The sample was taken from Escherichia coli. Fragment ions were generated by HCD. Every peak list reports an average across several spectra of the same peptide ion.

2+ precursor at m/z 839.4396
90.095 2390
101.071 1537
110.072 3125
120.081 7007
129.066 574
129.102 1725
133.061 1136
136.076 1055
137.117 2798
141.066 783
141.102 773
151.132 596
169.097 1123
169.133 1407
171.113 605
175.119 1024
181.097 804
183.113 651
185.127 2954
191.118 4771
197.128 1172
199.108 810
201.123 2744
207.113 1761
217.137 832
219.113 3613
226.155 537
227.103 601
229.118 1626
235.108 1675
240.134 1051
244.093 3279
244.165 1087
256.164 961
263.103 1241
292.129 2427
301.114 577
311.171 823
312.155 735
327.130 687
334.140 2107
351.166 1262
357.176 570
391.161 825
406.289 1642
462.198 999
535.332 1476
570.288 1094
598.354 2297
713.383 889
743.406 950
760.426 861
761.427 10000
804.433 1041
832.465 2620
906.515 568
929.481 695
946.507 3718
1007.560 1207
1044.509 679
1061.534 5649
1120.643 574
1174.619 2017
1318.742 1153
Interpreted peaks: {"101.071": "immonium Q", "137.117": "y(1)-H2O+", "217.137": "a(2)+"}
Sequence: LMEANPNAGIIQSSPK(+8.01)
P(correct): 60%
Could also be: anything else (prob. 40%)